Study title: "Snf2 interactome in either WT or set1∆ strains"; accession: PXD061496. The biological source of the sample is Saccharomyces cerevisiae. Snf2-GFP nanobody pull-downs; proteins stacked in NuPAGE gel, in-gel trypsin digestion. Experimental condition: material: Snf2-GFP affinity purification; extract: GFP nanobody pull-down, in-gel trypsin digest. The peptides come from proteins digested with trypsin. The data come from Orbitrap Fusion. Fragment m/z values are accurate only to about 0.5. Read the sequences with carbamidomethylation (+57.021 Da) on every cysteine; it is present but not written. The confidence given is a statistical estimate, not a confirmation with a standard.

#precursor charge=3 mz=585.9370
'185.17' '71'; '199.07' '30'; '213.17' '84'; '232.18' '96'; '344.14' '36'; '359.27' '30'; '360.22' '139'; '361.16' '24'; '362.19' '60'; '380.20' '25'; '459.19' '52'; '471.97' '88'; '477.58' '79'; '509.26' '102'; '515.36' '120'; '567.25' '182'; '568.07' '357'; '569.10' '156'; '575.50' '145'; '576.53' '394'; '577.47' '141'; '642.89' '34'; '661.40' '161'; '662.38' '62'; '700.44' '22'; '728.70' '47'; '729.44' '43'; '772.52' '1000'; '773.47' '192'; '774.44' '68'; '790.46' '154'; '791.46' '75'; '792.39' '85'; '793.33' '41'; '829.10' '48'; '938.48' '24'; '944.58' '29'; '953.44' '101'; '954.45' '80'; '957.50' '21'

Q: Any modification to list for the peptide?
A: Yes. Mods: oxidation on M12.

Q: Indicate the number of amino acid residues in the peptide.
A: The peptide has 15 residues.

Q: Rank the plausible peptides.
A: VLSGDEGYNEDM(ox)VRR
Conf.: 0.99

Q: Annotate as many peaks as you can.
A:
ion	m/z
a2	185.17
b2	213.17
y13+++	515.36
y10++	642.89
y11++	700.44
y12++	728.70
y13++	772.52
y14++	829.10

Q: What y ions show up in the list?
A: y10, y11, y12, y13 and y14.